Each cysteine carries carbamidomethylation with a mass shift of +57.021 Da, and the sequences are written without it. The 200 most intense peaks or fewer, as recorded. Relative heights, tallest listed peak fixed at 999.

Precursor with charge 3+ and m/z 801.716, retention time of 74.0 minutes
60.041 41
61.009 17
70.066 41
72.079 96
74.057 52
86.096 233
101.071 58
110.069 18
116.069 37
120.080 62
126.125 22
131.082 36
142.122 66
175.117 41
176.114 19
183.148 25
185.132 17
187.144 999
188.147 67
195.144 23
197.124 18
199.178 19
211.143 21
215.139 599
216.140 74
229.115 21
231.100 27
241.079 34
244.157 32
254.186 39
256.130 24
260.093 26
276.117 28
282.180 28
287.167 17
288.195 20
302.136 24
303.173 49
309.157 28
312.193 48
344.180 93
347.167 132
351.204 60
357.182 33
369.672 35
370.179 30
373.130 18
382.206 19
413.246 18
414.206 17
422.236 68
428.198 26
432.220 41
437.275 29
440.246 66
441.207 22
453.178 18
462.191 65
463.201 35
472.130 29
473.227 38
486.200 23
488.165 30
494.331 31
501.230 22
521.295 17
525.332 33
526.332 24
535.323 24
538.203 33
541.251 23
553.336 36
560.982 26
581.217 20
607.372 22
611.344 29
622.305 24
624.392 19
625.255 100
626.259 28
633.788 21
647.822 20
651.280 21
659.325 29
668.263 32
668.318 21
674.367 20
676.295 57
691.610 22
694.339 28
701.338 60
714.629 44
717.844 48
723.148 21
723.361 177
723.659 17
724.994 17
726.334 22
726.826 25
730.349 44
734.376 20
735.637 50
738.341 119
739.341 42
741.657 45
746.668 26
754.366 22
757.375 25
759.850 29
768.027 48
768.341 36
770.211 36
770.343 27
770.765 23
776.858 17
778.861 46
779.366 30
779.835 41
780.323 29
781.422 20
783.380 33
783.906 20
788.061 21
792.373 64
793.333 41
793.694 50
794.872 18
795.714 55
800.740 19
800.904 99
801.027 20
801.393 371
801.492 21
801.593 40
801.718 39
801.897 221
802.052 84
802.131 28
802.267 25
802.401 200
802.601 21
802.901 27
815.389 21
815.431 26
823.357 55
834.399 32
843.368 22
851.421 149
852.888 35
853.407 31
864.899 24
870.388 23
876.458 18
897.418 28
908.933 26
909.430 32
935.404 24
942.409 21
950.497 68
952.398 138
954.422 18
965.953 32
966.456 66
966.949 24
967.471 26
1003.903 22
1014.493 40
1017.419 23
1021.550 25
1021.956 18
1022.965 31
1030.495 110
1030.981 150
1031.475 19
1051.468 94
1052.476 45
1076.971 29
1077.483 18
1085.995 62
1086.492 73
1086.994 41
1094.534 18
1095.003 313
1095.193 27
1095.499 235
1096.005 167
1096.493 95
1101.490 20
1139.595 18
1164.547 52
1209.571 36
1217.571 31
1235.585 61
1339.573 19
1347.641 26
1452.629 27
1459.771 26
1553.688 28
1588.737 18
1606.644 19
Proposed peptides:
1. TIEENLDELHDGSVIIYDGDR (0.99)
Molecular formula: C102H159N27O40
Explained intensity: 43%
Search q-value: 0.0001
Source protein: 2-oxoglutarate synthase subunit KorA (korA, I3R2X3)
Residues: 78-98
Measured neutral mass: 2402.126 Da
Residues the ladder does not order: L6-D7, L9-H10, G12-S13, G19-D20
Assignments:
* 72.08 = imm(V)
* 86.10 = imm(L/I)
* 110.07 = imm(H)
* 175.12 = y1
* 187.14 = a2
* 188.15 = a2 13C
* 197.12 = b2-H2O
* 215.14 = b2
* 216.14 = b2 13C
* 344.18 = b3
* 347.17 = y3
* 369.67 = y6++
* 462.19 = y4
* 473.23 = b4
* 625.26 = y5
* 626.26 = y5 13C
* 730.35 = y13++
* 738.34 = y6
* 739.34 = y6 13C
* 768.03 = y20+++
* 768.34 = b14-NH3++
* 776.86 = b14++
* 794.87 = y14++
* 795.71 = prec-H2O+++
* 815.39 = b7
* 834.40 = y7-NH3
* 851.42 = y7
* 908.93 = y16++
* 909.43 = y16++ 13C
* 950.50 = y8
* 965.95 = y17++
* 966.46 = y17++ 13C
* 966.95 = y17++ 13C2
* 1021.96 = y18-NH3++
* 1030.50 = y18++
* 1086.00 = y19-H2O++
* 1086.49 = y19-H2O++ 13C
* 1086.99 = y19-H2O++ 13C2
* 1094.53 = y10
* 1095.00 = y19++
* 1095.50 = y19++ 13C
* 1096.01 = y19++ 13C2
* 1209.57 = y11
* 1588.74 = y14
Apparently also in the isolation window: SAPIALVEFEDEQR (2+), giving b3 256.13, y3 432.22, b5 440.25, b6 553.34, y6 823.36, y7 952.40, y8 1051.47, y9 1164.55, y10 1235.59

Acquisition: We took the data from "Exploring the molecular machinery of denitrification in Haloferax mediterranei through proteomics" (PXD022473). This sample is of Haloferax mediterranei ATCC 33500 origin. Sample details: strain: R-4 (ATCC 33500); material: membrane fraction (detergent micelles); genotype: wild type; treatment: anaerobic with 50 mM nitrate (denitrifying); time: 6 days anaerobic incubation; medium: 20% salt water with 0.5% yeast extract; extract: Triton X-100 solubilised membrane proteins; method: reversed-phase peptide LC, positive ESI QTOF, Auto MS/MS. The peptides result from digestion with trypsin. Precursors were fragmented using CID.